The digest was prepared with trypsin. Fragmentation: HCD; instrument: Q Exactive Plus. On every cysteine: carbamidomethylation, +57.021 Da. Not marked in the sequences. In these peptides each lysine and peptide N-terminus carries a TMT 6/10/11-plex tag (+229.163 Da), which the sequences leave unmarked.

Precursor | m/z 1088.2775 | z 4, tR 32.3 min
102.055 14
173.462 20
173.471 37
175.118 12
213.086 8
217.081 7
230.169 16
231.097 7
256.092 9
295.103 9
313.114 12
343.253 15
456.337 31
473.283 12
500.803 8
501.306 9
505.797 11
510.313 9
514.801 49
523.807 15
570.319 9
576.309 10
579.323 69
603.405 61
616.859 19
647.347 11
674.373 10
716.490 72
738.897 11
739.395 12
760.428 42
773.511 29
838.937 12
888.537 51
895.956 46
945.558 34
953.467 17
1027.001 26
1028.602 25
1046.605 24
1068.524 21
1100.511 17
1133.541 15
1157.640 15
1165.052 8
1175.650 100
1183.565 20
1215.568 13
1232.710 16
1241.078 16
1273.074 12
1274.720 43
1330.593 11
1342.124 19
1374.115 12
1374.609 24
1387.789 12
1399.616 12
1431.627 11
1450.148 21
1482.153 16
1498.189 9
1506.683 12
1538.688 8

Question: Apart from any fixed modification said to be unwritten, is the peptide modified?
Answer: Yes. To be listed: oxidation on M19.

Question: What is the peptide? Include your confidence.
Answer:
#1 IIFLGDGTEVLTDSDDTEM[Oxidation]FDNAEEDKDLASQVSR (confidence 99%)

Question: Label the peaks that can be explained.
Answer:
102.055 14 imm(E)
173.462 20 unknown
173.471 37 unknown
175.118 12 y1
213.086 8 int TE-18
217.081 7 int TD
230.169 16 tag ion
231.097 7 int TE
256.092 9 unknown
295.103 9 unknown
313.114 12 unknown
343.253 15 b1
456.337 31 b2
473.283 12 unknown
500.803 8 unknown
501.306 9 unknown
505.797 11 unknown
510.313 9 unknown
514.801 49 unknown
523.807 15 unknown
570.319 9 unknown
576.309 10 y5
579.323 69 unknown
603.405 61 b3
616.859 19 y9^2
647.347 11 y6
674.373 10 y10^2
716.490 72 b4
738.897 11 y11^2
739.395 12 y11^2 isotope
760.428 42 y7
773.511 29 b5
838.937 12 y13^2
888.537 51 b6
895.956 46 y14^2
945.558 34 b7
953.467 17 y15^2
1027.001 26 y16^2
1028.602 25 b8-18
1046.605 24 b8
1068.524 21 y17-64^2
1100.511 17 y17^2
1133.541 15 unknown
1157.640 15 b9-18
1165.052 8 y18^2
1175.650 100 b9
1183.565 20 y19-64^2
1215.568 13 y19^2
1232.710 16 y9
1241.078 16 y20-64^2
1273.074 12 y20^2
1274.720 43 b10
1330.593 11 y21^2
1342.124 19 unknown
1374.115 12 y22^2
1374.609 24 y22^2 isotope
1387.789 12 b11
1399.616 12 y23-64^2
1431.627 11 y23^2
1450.148 21 y24-64^2
1482.153 16 y24^2
1498.189 9 unknown
1506.683 12 y25-64^2
1538.688 8 y25^2

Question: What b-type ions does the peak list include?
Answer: b1, b2, b3, b4, b5, b6, b7, b8, b9, b10 and b11.